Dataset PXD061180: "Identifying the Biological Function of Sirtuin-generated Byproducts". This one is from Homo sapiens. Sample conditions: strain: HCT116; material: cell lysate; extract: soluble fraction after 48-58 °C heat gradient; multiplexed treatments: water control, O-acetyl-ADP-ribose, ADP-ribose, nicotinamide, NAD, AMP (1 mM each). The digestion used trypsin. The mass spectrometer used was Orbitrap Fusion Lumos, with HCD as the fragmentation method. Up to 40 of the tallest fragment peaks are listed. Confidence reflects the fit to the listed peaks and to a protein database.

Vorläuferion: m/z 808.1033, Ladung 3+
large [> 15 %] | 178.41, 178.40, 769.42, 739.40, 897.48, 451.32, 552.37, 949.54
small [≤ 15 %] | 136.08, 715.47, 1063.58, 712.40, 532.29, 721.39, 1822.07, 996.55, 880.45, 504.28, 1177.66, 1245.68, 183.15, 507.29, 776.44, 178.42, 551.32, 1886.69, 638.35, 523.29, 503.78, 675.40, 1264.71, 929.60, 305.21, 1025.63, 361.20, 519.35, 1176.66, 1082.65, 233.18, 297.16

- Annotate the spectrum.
  451.32 = y(1) | 552.37 = y(2) | 712.40 = y(3) | 769.42 = y(4) | 897.48 = y(5) | 996.55 = y(6) | 551.32 = b(2) | 638.35 = b(3) | 739.40 = b(4) | 949.54 = b(6) | 1063.58 = b(8) | 1176.66 = b(9) | 880.45 = y(5)-17 | 675.40 = b(4)-64 | 721.39 = b(4)-18 | 1245.68 = b(10)-18 | 136.08 = imm(Y) | 305.21 = intact tag

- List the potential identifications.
  [+304.2071]-M[+15.9949]VSTPIGGLSYVQGC[+57.0215]TK[+304.2071] (secure, 99%)

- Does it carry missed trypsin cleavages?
  No.